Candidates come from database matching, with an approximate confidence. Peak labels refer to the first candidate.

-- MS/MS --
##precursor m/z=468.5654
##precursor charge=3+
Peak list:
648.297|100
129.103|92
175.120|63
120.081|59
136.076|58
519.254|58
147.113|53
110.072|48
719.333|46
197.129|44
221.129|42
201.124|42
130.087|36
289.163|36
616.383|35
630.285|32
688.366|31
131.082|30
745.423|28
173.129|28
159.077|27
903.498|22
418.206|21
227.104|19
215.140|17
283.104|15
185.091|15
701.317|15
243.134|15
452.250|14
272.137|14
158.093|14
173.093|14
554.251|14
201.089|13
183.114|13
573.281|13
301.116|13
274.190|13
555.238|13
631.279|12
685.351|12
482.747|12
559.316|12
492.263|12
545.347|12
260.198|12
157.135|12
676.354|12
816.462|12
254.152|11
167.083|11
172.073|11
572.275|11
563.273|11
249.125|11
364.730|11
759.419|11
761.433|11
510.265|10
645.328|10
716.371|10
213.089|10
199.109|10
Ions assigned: 147.113 y1, 260.198 y2, 545.347 y4, 616.383 y5, 745.423 y6, 816.462 y7, 903.498 y8, 452.250 y8^2+, 129.103 y1-18, 130.087 y1-17, 197.129 a2
Top candidate: (pyro)-QLEM(ox)SAEAERLK (0.90)
Modified residues: cyclisation to pyroglutamate on the N-terminus and oxidation on M4
Chemical formula: C58H98N16O22S
Precursor mass error: -1.3 ppm
Backbone bonds with an ion: 7 of 11
Source protein: Plectin (PLEC, Q15149)
Order not fixed by the main ion series: Q1-M4, E9-R10
Likely also present: ASLEGNLAETENR [z=3] - 159.077 b2, 175.120 y1, 289.163 y2, 418.206 y3, 519.254 y4, 572.275 b6, 648.297 y5, 685.351 b7, 719.333 y6

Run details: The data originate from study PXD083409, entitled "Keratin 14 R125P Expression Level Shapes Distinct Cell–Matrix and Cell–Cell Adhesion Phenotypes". The sample material stems from Homo sapiens. Proteins were digested with trypsin. The experiment used Q Exactive HF as its mass spectrometer.